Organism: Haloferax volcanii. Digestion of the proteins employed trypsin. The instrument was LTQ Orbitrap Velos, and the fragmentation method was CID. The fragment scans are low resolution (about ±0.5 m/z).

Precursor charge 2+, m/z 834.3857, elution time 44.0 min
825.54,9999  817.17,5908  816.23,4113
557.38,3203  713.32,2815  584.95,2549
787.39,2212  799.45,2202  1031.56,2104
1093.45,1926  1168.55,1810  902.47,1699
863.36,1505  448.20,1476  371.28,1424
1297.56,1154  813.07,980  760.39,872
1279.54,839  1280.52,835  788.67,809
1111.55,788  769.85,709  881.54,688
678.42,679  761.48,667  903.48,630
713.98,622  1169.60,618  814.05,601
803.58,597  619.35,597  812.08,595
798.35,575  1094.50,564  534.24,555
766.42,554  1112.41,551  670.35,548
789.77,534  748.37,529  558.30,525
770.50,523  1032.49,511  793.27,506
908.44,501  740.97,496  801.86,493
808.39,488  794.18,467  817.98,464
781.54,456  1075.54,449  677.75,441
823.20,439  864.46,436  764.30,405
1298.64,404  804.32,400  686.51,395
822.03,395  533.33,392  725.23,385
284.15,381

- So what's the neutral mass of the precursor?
  A neutral mass of 1666.757 Da follows from (m/z − 1.00728) × 2.

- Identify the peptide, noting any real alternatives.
  ELAGEHEDTEWPVR (prob. 0.99)

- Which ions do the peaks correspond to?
  371.28: y3+ or b4+
557.38: y4+
558.30: y4+ isotope
584.95: y9++
619.35: b6-H2O+
686.51: y5+
713.32: y12++
748.37: b7-H2O+
766.42: b7+
787.39: y6+
825.54: prec-H2O++
863.36: b8-H2O+
864.46: b8-H2O+ isotope
881.54: b8+
902.47: y7+
903.48: y7+ isotope
1031.56: y8+
1032.49: y8+ isotope
1093.45: b10-H2O+
1094.50: b10-H2O+ isotope
1111.55: b10+
1112.41: b10+ isotope
1168.55: y9+
1169.60: y9+ isotope
1279.54: b11-H2O+
1280.52: b11-H2O+ isotope
1297.56: b11+ or y10+

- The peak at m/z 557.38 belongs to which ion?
  The peak at m/z 557.38 is y4+: the last 4 residues (WPVR), charge 1+.

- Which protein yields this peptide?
  DNA repair and recombination protein RadA (radA, Q48328), residues 213 to 226.

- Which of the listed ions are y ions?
  y4, y5, y6, y7, y8, y9 and y12.

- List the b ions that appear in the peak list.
  b7, b8 and b10.